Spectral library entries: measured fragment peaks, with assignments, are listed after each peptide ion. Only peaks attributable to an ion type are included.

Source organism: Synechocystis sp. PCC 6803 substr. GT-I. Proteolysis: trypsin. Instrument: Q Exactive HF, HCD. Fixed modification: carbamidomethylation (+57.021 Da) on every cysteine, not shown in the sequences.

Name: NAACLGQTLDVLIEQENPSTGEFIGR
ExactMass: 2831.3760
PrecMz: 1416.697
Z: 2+
m/z | relative abundance | label
----- | ----- | -----
232.140 | 3356 | y2
257.124 | 940 | b3
417.155 | 1507 | b4
678.358 | 2983 | y6
779.402 | 1714 | y7
963.490 | 9208 | y9
1044.478 | 2265 | b10
1077.533 | 5353 | y10
1143.546 | 1721 | b11
1256.631 | 906 | b12
1334.636 | 3930 | y12
1463.674 | 10000 | y13
1576.761 | 6099 | y14
1689.846 | 8480 | y15
1903.940 | 4575 | y17
2017.020 | 2544 | y18
2118.075 | 3124 | y19
2303.153 | 2509 | y21
2304.169 | 3913 | y21 M+1
END
ID confidence: 99%

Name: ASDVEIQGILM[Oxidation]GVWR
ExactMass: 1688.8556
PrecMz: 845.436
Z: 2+
m/z | relative abundance | label
----- | ----- | -----
175.119 | 1736 | y1
187.108 | 1577 | DV-CO internal
215.103 | 1002 | DV internal
229.119 | 1345 | VE internal
242.150 | 808 | IQ internal
256.093 | 2671 | b3-H2O
274.103 | 6436 | b3
344.146 | 1234 | DVE internal
345.176 | 3323 | a4
361.198 | 3049 | y2
373.172 | 2649 | b4
431.177 | 1039 | SDVE internal
474.220 | 1447 | a5
484.204 | 1447 | b5-H2O
502.214 | 4653 | b5
517.289 | 3000 | y4
615.299 | 2012 | b6
664.323 | 1953 | y5
713.409 | 2186 | y6-CH4SO
777.407 | 4646 | y6
883.516 | 5503 | y8-CH4SO
890.489 | 1055 | y7
947.513 | 10000 | y8
1011.575 | 5830 | y9-CH4SO
1058.551 | 1666 | y9-NH3
1075.573 | 8066 | y9
1124.659 | 3262 | y10-CH4SO
1188.657 | 4150 | y10
1253.700 | 2111 | y11-CH4SO
1317.699 | 3220 | y11
END
ID confidence: 99%

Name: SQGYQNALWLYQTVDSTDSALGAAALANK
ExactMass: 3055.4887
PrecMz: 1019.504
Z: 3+
m/z | relative abundance | label
----- | ----- | -----
216.098 | 1648 | b2
261.156 | 3147 | y2
292.129 | 2112 | YQ internal
332.193 | 4370 | y3
445.277 | 3391 | y4
516.315 | 3198 | y5
587.353 | 3308 | y6
658.388 | 1874 | y7
715.410 | 10000 | y8
732.296 | 1460 | b7-NH3
749.321 | 1964 | b7
828.494 | 5542 | y9
844.394 | 1418 | b8-H2O
845.383 | 1902 | b8-NH3
862.405 | 3542 | b8
899.532 | 2307 | y10
986.563 | 3118 | y11
1031.461 | 2263 | b9-NH3
1048.485 | 3469 | b9
1101.591 | 3652 | y12
1143.556 | 1221 | b10-H2O
1144.548 | 2181 | b10-NH3
1161.569 | 4009 | b10
1202.638 | 2351 | y13
1289.673 | 3062 | y14
1324.634 | 1749 | b11
1404.696 | 8291 | y15
1503.764 | 2004 | y16
1604.811 | 1943 | y17
END
ID confidence: 99%